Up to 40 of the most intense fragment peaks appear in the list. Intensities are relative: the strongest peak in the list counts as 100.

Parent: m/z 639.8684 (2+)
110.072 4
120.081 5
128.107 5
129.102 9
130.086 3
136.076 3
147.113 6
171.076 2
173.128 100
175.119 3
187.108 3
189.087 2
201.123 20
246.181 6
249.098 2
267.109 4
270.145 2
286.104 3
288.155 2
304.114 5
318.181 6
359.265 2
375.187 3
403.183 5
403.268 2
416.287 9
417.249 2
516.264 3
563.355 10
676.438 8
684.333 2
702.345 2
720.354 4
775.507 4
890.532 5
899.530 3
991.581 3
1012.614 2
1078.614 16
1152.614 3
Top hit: TVSTDVLFGIVK
Match probability: 99%
Modifications: none | Molecular formula: C59H99N13O18 | Error: -0.7 ppm | Bonds covered: 10 of 11 | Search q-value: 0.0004
Fragment matches:
110.072 4 = unassigned
120.081 5 = imm F
128.107 5 = unassigned
129.102 9 = y_1-H2O
130.086 3 = y_1-NH3
136.076 3 = unassigned
147.113 6 = y_1
171.076 2 = int ST-H2O
173.128 100 = a_2
175.119 3 = unassigned
187.108 3 = int VS
189.087 2 = int ST
201.123 20 = b_2
246.181 6 = y_2
249.098 2 = unassigned
267.109 4 = unassigned
270.145 2 = b_3-H2O
286.104 3 = int STD-H2O
288.155 2 = b_3
304.114 5 = int STD
318.181 6 = int LFG
359.265 2 = y_3
375.187 3 = unassigned
403.183 5 = int VSTD
403.268 2 = unassigned
416.287 9 = y_4
417.249 2 = int VLFG
516.264 3 = unassigned
563.355 10 = y_5
676.438 8 = y_6
684.333 2 = unassigned
702.345 2 = unassigned
720.354 4 = unassigned
775.507 4 = y_7
890.532 5 = y_8
899.530 3 = unassigned
991.581 3 = y_9
1012.614 2 = unassigned
1078.614 16 = y_10
1152.614 3 = unassigned

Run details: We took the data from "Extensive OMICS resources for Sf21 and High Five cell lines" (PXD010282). Species in the dataset: Spodoptera frugiperda and Trichoplusia ni. The sample: strain: Sf21; material: cells; extract: tryptic peptides, high pH reversed-phase prefractionated; method: MaxQuant Andromeda peak list, HCD FTMS. Proteins were proteolysed with trypsin. Multiply charged fragments may be listed at their singly charged m/z, since the data were charge-deconvoluted.